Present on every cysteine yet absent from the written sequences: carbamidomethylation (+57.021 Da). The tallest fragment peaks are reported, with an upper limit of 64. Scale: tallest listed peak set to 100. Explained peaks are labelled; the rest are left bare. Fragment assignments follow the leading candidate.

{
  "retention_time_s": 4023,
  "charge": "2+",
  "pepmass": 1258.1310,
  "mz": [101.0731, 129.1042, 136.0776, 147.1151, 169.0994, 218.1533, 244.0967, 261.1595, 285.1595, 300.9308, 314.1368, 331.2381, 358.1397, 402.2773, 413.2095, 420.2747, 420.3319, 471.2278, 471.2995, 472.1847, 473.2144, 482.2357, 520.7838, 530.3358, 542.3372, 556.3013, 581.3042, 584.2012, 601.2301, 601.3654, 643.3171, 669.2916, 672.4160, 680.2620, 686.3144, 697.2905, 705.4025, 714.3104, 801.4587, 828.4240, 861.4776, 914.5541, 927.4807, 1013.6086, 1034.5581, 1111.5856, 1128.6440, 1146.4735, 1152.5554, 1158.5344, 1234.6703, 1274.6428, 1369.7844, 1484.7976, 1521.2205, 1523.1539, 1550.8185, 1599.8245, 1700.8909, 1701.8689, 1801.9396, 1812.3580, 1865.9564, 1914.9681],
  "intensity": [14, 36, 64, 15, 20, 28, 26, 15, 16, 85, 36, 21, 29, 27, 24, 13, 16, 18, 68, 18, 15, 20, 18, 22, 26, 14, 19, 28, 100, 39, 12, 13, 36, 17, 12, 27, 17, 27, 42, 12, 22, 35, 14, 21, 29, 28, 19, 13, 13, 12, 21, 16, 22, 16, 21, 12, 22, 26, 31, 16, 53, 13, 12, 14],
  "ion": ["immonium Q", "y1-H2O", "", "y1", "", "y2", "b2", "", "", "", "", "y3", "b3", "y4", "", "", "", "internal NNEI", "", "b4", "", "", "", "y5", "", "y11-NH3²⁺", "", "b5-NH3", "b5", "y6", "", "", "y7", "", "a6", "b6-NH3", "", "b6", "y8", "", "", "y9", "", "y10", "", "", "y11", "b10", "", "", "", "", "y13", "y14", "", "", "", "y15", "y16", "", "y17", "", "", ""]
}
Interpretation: NENNEITTDDIQDVIEAAQAIAK, almost certain
Modified residues: none
Mass error: +15.5 ppm
Share of listed intensity explained: 51%
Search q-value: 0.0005
Protein's organism: Brochothrix thermosphacta
Stretches of unproven order: N1-E2, I11-Q12

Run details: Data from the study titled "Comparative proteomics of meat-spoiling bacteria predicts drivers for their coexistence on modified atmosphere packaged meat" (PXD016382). Sample conditions: material: bacterial cells; medium: meat simulation medium; time: exponential growth phase. Peptides were produced with trypsin as the protease. Tandem mass spectra were obtained on Q Exactive HF-X by means of HCD fragmentation.